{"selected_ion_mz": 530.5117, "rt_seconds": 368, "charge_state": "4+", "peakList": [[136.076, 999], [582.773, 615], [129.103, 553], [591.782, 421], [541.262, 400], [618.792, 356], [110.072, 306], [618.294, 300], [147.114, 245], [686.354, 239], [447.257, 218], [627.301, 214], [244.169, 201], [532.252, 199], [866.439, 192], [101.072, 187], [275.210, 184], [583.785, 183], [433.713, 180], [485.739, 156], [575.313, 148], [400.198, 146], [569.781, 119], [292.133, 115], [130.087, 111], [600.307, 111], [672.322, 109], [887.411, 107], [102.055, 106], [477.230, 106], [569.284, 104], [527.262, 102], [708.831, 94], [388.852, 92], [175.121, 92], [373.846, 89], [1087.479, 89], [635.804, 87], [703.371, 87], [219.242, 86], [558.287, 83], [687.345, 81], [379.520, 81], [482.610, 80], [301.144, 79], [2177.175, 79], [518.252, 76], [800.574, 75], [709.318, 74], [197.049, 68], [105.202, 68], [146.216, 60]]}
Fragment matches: 147.114: y1 +K, 275.210: y2 +K, 447.257: y4 +GD, 575.313: y5 +Q, 703.371: y6 +Q, 866.439: y7 +Y, 583.785: y10++ +QTA, 400.198: b3 +RDQ, 600.307: b5 +LS, 433.713: b7++ +HE, 477.230: b8++ +S, 541.262: b9++ +Q, 591.782: b10++ +T, 627.301: b11++ +A, 708.831: b12++ +Y, 129.103: y1-H2O, 130.087: y1-NH3, 558.287: y5-NH3, 686.354: y6-NH3, 532.252: b9-H2O++, 582.773: b10-H2O++, 618.294: b11-H2O++, 618.792: b11-NH3++, 292.133: internal YQ, 101.072: immonium Q, 102.055: immonium E, 110.072: immonium H, 136.076: immonium Y
Proposed peptide: RDQLSHESQTAYQQGDKK, 99%
Monoisotopic mass: 2118.0090 Da
Error: +4.1 ppm
Cleavages seen: 12 of 17
From protein: Endonuclease NBR9 (NBR9, Q08954)
Observed mass: 2118.018 Da

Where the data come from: Source species: Saccharomyces cerevisiae. The sample: material: mitochondria; genotype: fmp40 deletion; method: Orbitrap Exploris 480, DDA positive mode. The proteins were cleaved with trypsin. Peptide fragmentation: HCD.